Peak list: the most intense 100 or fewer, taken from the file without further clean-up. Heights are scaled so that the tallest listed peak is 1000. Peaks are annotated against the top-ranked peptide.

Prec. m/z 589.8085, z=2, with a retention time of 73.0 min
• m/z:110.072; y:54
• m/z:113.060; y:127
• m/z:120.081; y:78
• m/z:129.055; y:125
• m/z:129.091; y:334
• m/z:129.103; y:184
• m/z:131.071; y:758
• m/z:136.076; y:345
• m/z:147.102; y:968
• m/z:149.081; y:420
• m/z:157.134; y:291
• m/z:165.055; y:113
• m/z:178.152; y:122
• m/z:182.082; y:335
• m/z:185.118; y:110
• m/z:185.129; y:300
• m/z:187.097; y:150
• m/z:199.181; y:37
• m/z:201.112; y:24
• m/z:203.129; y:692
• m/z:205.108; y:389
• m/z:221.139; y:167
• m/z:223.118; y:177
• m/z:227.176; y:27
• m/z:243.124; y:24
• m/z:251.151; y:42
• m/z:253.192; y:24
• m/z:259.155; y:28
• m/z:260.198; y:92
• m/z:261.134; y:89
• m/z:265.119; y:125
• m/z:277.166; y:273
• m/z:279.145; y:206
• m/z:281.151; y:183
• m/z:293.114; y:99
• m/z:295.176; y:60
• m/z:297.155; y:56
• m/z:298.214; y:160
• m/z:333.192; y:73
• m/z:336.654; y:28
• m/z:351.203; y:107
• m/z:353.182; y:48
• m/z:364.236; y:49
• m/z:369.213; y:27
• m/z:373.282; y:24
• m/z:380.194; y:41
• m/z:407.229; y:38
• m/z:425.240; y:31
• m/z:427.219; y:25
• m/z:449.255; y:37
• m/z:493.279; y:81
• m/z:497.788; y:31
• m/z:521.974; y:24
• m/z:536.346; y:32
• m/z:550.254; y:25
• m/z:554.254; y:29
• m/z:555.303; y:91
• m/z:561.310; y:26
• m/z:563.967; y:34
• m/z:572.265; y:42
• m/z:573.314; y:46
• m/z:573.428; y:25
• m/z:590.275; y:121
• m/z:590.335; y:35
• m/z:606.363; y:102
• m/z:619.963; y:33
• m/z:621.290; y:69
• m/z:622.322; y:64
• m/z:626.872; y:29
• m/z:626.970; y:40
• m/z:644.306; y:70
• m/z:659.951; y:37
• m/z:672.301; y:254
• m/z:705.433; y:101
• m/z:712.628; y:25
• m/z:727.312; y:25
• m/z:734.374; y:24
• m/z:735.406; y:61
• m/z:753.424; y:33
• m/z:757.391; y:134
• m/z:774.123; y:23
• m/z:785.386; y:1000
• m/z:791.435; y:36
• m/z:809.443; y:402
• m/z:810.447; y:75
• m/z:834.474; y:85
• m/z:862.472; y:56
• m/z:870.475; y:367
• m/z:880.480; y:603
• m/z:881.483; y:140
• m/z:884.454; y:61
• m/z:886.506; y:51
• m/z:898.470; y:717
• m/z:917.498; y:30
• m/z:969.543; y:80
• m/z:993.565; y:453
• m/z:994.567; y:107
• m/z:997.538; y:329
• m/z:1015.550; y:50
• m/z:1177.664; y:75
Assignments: {"182.082": "y1+", "281.151": "y2+", "886.506": "y7+", "1015.550": "y8+", "293.114": "b2+", "672.301": "b5+", "336.654": "b5++", "785.386": "b6+", "898.470": "b7+", "997.538": "b8+", "265.119": "a2+", "644.306": "a5+", "757.391": "a6+", "870.475": "a7+", "969.543": "a8+", "364.236": "internal LHL", "380.194": "internal ELH", "493.279": "internal ELHL", "110.072": "Imm-H", "136.076": "Imm-Y"}
Top hit: YEELHLIVY
Assignment confidence: 99%
Lower-ranked matches: n/a
Explained intensity: 30% | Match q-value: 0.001 | Protein: Vacuolar fusion protein CCZ1 homolog (CCZ1, P86791) | Taxon: Homo sapiens | Precursor neutral mass: 1177.602 Da
Likely interfering peptide: ALLAGSEYLKL (2+), giving b2+ 185.129, y2+ 260.198, b3+ 298.214, y3+ 373.282, y4+ 536.346, y7+ 809.443, y8+ 880.480, y9+ 993.565

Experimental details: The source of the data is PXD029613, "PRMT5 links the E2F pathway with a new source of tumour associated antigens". The analysed material came from Homo sapiens. Sample conditions: strain: HCT116; material: colon cancer cells. The peptides were not produced by a protease digestion step. Spectrometer: Orbitrap Fusion Lumos.